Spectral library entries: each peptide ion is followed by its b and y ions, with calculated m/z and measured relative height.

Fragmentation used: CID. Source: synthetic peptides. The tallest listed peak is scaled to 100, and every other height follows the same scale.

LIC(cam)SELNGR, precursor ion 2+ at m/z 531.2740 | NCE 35
	835.37 , 100 (y7)
	418.19 , 85 (y7^2+)
	675.34 , 38 (y6)
	459.27 , 21 (y4)
	387.21 , 20 (b3)
	227.18 , 18 (b2)
	346.18 , 12 (y3)
	588.31 , 10 (y5)
	474.73 , 9 (y8^2+)
	603.28 , 9 (b5)
	716.36 , 6 (b6)
	232.14 , 5 (y2)
	830.41 , 3 (b7)
	948.46 , 1 (y8)
	887.43 , 1 (b8)
	175.12 , 1 (y1)
	230.14 , 1 (y4^2+)
	338.17 , 1 (y6^2+)
	294.66 , 1 (y5^2+)

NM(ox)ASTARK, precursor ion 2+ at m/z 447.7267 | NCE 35
	633.37 , 100 (y6)
	562.33 , 47 (y5)
	262.09 , 46 (b2)
	390.71 , 25 (y7^2+)
	475.30 , 15 (y4)
	333.12 , 15 (b3)
	420.15 , 14 (b4)
	374.25 , 11 (y3)
	374.67 , 11 (b7^2+)
	748.34 , 9 (b7)
	317.19 , 4 (y6^2+)
	303.21 , 3 (y2)
	147.11 , 3 (y1)
	592.24 , 1 (b6)
	521.20 , 1 (b5)
	281.67 , 1 (y5^2+)
	780.40 , 1 (y7)
	238.15 , 1 (y4^2+)

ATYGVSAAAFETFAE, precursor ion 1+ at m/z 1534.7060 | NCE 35
	1387.65 , 100 (b14)
	1316.62 , 94 (b13)
	1169.55 , 58 (b12)
	1068.50 , 49 (b11)
	939.46 , 35 (b10)
	1199.56 , 30 (y12)
	885.40 , 22 (y8)
	792.39 , 21 (b9)
	1142.54 , 20 (y11)
	1362.62 , 17 (y13)
	814.36 , 14 (y7)
	1043.47 , 13 (y10)
	956.44 , 8 (y9)
	721.35 , 8 (b8)
	743.32 , 8 (y6)
	650.31 , 4 (b7)
	596.26 , 4 (y5)
	1463.67 , 2 (y14)
	579.28 , 1 (b6)
	492.25 , 1 (b5)

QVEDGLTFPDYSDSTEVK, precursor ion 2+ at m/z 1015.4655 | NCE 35
	1140.51 , 100 (y10)
	1287.57 , 34 (y11)
	1388.62 , 25 (y12)
	890.43 , 18 (b8)
	951.44 , 17 (y17^2+)
	987.48 , 14 (b9)
	743.36 , 10 (b7)
	928.43 , 8 (y8)
	765.36 , 8 (y7)
	1558.73 , 7 (y14)
	779.87 , 5 (y14^2+)
	642.31 , 5 (b6)
	678.33 , 4 (y6)
	837.38 , 4 (y15^2+)
	472.20 , 4 (b4)
	1102.51 , 3 (b10)
	901.90 , 3 (y16^2+)
	1043.45 , 3 (y9)
	563.30 , 3 (y5)
	1501.71 , 3 (y13)
	1673.75 , 2 (y15)
	529.23 , 2 (b5)
	357.18 , 2 (b3)
	1802.80 , 2 (y16)
	1265.57 , 2 (b11)
	694.81 , 2 (y12^2+)
	751.36 , 1 (y13^2+)
	1784.75 , 1 (b16)
	1883.82 , 1 (b17)
	1655.71 , 1 (b15)
	522.23 , 1 (y9^2+)
	1467.63 , 1 (b13)
	644.29 , 1 (y11^2+)
	1352.60 , 1 (b12)
	1554.66 , 1 (b14)
	476.27 , 1 (y4)
	1901.87 , 1 (y17)
	375.22 , 1 (y3)